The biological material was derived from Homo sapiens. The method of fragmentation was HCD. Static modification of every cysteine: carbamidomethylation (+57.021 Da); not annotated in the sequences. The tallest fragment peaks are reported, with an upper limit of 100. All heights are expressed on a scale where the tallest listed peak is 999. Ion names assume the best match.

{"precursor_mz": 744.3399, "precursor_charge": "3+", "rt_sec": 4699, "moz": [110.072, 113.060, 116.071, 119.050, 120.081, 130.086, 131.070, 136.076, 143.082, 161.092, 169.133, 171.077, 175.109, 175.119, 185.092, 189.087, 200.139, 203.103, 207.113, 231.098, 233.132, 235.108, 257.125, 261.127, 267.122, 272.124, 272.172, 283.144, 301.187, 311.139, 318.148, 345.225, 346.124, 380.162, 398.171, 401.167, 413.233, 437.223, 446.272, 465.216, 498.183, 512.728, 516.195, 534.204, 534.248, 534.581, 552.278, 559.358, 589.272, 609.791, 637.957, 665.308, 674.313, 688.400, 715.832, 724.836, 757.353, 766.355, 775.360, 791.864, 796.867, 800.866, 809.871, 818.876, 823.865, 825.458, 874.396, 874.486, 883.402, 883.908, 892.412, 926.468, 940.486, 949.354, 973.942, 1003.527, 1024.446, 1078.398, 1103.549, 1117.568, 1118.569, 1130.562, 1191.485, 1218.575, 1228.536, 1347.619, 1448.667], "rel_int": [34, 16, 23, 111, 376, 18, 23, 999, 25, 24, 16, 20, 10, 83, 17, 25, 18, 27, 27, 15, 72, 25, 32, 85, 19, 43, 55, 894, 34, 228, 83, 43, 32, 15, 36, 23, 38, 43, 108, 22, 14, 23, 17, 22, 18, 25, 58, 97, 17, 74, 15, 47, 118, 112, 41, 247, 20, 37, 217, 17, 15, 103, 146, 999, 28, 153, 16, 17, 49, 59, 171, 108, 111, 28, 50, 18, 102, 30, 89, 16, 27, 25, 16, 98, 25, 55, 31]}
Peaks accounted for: y1 +R = 175.119, y3 +GL = 345.225, y4 +T = 446.272, y5 +I = 559.358, y6 +E = 688.400, y7 +H = 825.458, y7++ = 413.233, y8 +D = 940.486, y9 +Y = 1103.549, y9++ = 552.278, y10 +D = 1218.575, y10++ = 609.791, y11 +E = 1347.619, y11++ = 674.313, y12 +T = 1448.667, y12++ = 724.836, y13++ +T = 775.360, y14++ +S = 818.876, y15++ +F = 892.412, y16++ +Y = 973.942, b3++ +[Acetyl]-GGK = 143.082, y11-H2O++ = 665.308, y12-H2O++ = 715.832, y14-H2O++ = 809.871, y15-H2O++ = 883.402, ST-CO internal = 161.092, ST-H2O internal = 171.077, TT-CO internal = 175.109, TT-H2O internal = 185.092, ST internal = 189.087, TT internal = 203.103, FS-CO internal = 207.113, TE internal = 231.098, FS internal = 235.108, YF-CO internal = 283.144, YF internal = 311.139, TED internal = 346.124, YFS-H2O internal = 380.162, YFS internal = 398.171, imm(H) = 110.072, imm(F) = 120.081, imm(Y) = 136.076, y15-H2O++ M+1 = 883.908
Ranking: {"[Acetyl]-GGKYFSTTEDYDHEITGLR": "90%"}
PTMs: acetylation on the N-terminus
Chemical formula: C98H143N25O35
Precursor mass error: -8.9 ppm
Intensity explained: 80%
Source protein: Pancreatic adenocarcinoma up-regulated factor (ZG16B, Q96DA0)
Residues: 24-42
Taxon: Homo sapiens
Measured neutral mass: 2229.998 Da
Order not fixed by the main ion series: G1-K3, G17-L18